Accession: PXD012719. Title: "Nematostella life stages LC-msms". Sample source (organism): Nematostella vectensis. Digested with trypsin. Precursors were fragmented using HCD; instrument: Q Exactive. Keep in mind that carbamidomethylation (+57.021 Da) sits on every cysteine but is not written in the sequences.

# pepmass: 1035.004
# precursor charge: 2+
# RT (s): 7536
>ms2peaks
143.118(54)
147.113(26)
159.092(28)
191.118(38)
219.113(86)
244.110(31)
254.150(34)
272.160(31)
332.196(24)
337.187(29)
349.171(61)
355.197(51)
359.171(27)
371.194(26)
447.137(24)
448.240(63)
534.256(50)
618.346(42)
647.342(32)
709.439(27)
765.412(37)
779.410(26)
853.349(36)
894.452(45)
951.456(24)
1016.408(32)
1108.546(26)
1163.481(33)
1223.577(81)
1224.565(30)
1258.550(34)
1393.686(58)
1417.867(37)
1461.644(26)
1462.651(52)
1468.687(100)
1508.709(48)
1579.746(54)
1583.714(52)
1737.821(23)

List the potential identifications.
AFLSAADGIDDVEFGIVSDK
Match confidence: firm, 99%

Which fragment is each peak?
147.113,y1
191.118,a2
219.113,b2
254.150,int. LSA-H2O
272.160,int. LSA
332.196,b3
349.171,y3
448.240,y4
618.346,y6
765.412,y7
894.452,y8
1108.546,y10
1223.577,y11
1393.686,y13
1579.746,y15
1737.821,y17

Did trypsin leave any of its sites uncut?
There are none.

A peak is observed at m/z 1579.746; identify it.
The peak at m/z 1579.746 is y15: the last 15 residues (ADGIDDVEFGIVSDK), charge 1+.

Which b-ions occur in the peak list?
b2 and b3.